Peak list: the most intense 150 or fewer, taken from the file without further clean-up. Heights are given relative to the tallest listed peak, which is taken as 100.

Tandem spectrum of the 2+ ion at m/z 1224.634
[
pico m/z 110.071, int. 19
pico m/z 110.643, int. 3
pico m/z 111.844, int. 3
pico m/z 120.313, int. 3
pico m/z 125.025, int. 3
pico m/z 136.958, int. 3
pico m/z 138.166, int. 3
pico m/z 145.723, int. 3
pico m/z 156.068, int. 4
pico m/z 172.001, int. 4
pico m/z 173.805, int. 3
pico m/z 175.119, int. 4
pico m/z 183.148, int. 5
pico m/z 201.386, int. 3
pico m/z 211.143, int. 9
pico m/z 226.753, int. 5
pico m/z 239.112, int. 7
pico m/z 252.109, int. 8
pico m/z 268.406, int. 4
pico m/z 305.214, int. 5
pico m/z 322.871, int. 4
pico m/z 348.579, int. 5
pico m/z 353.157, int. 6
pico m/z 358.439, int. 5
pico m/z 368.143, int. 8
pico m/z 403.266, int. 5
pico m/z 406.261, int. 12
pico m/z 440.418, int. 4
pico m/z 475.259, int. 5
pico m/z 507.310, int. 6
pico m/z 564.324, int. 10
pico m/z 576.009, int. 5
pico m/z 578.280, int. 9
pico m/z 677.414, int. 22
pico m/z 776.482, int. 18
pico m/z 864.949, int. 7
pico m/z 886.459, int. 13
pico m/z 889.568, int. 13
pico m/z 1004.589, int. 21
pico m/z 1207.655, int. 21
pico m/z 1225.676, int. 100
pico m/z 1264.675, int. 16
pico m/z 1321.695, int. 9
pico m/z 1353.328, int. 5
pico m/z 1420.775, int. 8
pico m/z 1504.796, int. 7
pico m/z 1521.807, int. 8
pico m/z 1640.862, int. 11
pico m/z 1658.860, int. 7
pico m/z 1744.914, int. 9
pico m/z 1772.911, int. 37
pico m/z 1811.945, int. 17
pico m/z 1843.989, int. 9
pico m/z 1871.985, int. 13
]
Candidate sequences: {"[+304.2071]-TTGIVLDSGDGVTHNVPIYEG": "near certain"}
PTMs: a TMTpro tag on the N-terminus
Intensity explained: 29%
Precursor neutral mass: 2447.253 Da
Cleavage: one end was not made by the enzyme
Residues the ladder does not order: S8-N15, P17-I18, Y19-G21
Annotated peaks: {"677.414": "b4", "1004.589": "b7", "110.071": "imm H", "776.482": "b5", "886.459": "b15++", "889.568": "b6", "406.261": "b1", "564.324": "b3", "578.280": "y5", "368.143": "y3", "353.157": "internal-THN", "507.310": "b2", "305.214": "whole tag"}

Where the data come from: Organism: Mus musculus. Protein cleavage by trypsin. The instrument was Orbitrap Fusion Lumos.